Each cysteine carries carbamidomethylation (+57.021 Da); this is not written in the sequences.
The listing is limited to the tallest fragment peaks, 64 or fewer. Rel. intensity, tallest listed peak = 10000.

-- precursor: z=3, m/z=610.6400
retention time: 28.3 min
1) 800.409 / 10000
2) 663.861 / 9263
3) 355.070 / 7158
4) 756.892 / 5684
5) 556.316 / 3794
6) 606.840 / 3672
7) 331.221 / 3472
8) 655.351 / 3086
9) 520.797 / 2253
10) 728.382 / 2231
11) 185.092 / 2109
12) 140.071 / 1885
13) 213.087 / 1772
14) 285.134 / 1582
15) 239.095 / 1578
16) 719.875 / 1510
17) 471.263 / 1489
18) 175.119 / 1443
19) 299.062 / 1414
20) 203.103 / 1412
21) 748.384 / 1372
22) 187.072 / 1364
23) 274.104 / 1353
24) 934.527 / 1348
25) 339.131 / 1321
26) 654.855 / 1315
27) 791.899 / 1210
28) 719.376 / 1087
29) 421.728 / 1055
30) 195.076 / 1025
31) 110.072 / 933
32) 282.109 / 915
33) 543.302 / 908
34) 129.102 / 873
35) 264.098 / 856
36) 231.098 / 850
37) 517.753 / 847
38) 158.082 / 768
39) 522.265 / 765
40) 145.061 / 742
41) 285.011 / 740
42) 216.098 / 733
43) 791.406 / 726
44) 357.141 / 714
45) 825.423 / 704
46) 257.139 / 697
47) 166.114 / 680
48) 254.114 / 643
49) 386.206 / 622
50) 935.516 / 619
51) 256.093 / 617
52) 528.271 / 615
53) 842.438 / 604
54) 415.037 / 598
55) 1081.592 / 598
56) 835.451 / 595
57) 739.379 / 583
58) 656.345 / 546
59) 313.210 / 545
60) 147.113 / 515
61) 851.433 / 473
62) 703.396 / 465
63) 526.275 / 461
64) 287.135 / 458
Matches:
* ETSGENTAVVAVEPDRR: 0.99
Modifications: none
Formula: C74H124N24O30
Calculated monoisotopic mass: 1828.8915 Da
Precursor mass error: +3.6 ppm
Intensity explained: 67%
From protein: Syndecan-1 (SDC1, P18827)
Observed mass: 1828.898 Da
Interpreted peaks:
m/z 145.061: int. SG
m/z 166.114: y2++
m/z 175.119: y1
m/z 187.072: int. GE
m/z 203.103: a2
m/z 213.087: b2-H2O
m/z 216.098: int. NT
m/z 231.098: b2
m/z 256.093: int. SGE-H2O
m/z 274.104: int. SGE
m/z 287.135: int. NTA
m/z 313.210: y2-H2O
m/z 331.221: y2
m/z 357.141: b4-H2O
m/z 386.206: y6++
m/z 421.728: y7++
m/z 471.263: y8++
m/z 520.797: y9++
m/z 526.275: y4-NH3
m/z 543.302: y4
m/z 556.316: y10++
m/z 606.840: y11++
m/z 654.855: y12-H2O++
m/z 655.351: y12-NH3++
m/z 663.861: y12++
m/z 719.376: y13-H2O++
m/z 719.875: y13-NH3++
m/z 728.382: y13++
m/z 748.384: y14-NH3++
m/z 756.892: y14++
m/z 791.406: y15-H2O++
m/z 791.899: y15-NH3++
m/z 800.409: y15++
m/z 825.423: y7-NH3

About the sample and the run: Derived from Homo sapiens. Fragmentation type: HCD.